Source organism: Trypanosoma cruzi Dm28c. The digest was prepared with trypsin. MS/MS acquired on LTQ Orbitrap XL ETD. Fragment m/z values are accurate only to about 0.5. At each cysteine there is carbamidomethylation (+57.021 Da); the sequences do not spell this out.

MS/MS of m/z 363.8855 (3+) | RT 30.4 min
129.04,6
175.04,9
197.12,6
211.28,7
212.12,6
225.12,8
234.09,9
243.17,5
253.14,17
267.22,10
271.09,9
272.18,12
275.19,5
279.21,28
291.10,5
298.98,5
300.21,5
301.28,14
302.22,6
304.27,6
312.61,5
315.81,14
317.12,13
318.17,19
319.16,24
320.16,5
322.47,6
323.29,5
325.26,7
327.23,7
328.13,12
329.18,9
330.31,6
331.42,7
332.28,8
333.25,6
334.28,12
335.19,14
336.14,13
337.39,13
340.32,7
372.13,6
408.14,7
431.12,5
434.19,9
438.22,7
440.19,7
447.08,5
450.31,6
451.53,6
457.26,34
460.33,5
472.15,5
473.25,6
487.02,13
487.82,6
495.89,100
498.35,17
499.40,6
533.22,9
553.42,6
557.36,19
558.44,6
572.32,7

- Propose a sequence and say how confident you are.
  #1 VPHAQPLISK: very high

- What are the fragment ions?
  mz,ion
495.89,y9²⁺
279.21,y5²⁺
557.36,y5
315.81,b6²⁺
334.28,b3 or y6-H2O²⁺
267.22,b5²⁺
533.22,b5
234.09,y2
558.44,y5 isotope
197.12,b2
460.33,y4

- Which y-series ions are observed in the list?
  y2, y4, y5 and y9.

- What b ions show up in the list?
  b2, b5 and b6.